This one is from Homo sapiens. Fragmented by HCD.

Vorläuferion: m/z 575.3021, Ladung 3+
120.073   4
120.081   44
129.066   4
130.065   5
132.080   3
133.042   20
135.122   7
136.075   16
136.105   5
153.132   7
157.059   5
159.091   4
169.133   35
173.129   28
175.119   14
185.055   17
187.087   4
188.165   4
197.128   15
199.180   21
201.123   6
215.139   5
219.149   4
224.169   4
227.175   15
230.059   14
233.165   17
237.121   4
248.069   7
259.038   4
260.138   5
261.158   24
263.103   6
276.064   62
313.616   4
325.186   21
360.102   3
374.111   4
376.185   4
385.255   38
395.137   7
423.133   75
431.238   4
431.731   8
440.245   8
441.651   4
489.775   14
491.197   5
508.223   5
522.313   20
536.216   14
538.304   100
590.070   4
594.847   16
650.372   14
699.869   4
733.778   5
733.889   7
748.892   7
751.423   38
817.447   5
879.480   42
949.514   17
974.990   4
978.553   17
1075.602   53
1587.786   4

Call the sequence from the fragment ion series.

The precursor has m/z 575.3021 and charge 3+, which gives a neutral mass of 1722.884 Da.

Take water plus a proton (19.018) as the start and read the y series from the C-terminus:
y1 175.119: +156.101 = R
y3 385.255: +210.136 = a gap that may be L/I + P (this step gives no order)
y4 522.313: +137.058 = H
y5 650.372: +128.059 = Q
y6 751.423: +101.051 = T
y7 879.480: +128.057 = Q
y8 978.553: +99.073 = V
y9 1075.602: +97.049 = P
Last y -> MH+ (whole peptide): 648.29 = unidentified residues

Take a proton (1.007) as the start and read the b series from the N-terminus:
b2 276.064: +275.057 = a gap that may be C(+57.02) + D (this step gives no order)
b3 423.133: +147.069 = F
b4 536.216: +113.083 = L/I

Joining the ladders at b 536.216 and y 1075.602: 113.08 = L/I

Sequence with mass gaps: <gap 275.057>FLLPVQTQH<gap 210.136>R. L is written for L/I.

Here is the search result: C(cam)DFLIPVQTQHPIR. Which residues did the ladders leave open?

C(cam)D weighs 275.058, for the gap of 275.057.
PI weighs 210.137, for the gap of 210.136.
Peptide mass: 1722.888 Da (calculated).

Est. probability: 99%
Peak annotations:
538.30 → y9²⁺
423.13 → b3
276.06 → b2
1075.60 → y9
120.08 → imm. F
879.48 → y7
385.26 → y3
751.42 → y6
169.13 → internal PV-CO
261.16 → internal FL
325.19 → internal PVQ
199.18 → internal LI-CO
133.04 → a1
522.31 → y4
233.17 → internal FL-CO
978.55 → y8
594.85 → y10²⁺
197.13 → internal PV
227.18 → internal LI
650.37 → y5
489.78 → y8²⁺
536.22 → b4
175.12 → y1
431.73 → y7-NH3²⁺
440.25 → y7²⁺
248.07 → a2
395.14 → a3
263.10 → internal DF
508.22 → a4
376.19 → internal DFL
431.24 → y7-H2O²⁺